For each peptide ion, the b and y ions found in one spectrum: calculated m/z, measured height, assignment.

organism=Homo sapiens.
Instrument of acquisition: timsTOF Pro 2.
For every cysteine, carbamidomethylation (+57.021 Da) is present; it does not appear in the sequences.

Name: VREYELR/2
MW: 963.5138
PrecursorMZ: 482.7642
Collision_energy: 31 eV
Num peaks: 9
256.177 97 b2
288.203 516 y2
385.219 135 b3
417.246 65 y3
548.283 240 b4
580.309 377 y4
677.325 999 b5
709.352 518 y5
790.409 77 b6

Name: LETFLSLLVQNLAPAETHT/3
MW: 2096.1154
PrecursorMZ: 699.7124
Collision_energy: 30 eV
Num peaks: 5
328.156 543 y6²⁺
655.305 999 y6
726.342 764 y7
917.534 764 b8
953.469 191 y9

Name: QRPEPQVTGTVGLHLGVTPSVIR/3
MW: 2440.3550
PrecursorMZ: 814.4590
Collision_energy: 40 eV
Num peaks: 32
285.167 766 b2
288.203 329 y2
418.225 999 b7²⁺
511.262 766 b4
539.822 698 y10²⁺
547.783 561 b10²⁺
571.356 370 y5
596.364 274 y11²⁺
608.315 657 b5
625.828 520 b12²⁺
672.404 329 y6
682.370 630 b13²⁺
736.374 150 b6
750.900 780 b14²⁺
753.444 588 y15²⁺
771.472 287 y7
807.442 397 b15²⁺
828.494 630 y8
835.442 137 b7
835.952 383 b16²⁺
853.502 575 y17²⁺
885.487 315 b17²⁺
936.490 315 b8
941.578 534 y9
1078.637 424 y10
1079.105 944 y21²⁺
1134.129 794 b22²⁺
1191.721 329 y11
1193.627 712 b11
1248.742 616 y12
1250.649 424 b12
1363.733 630 b13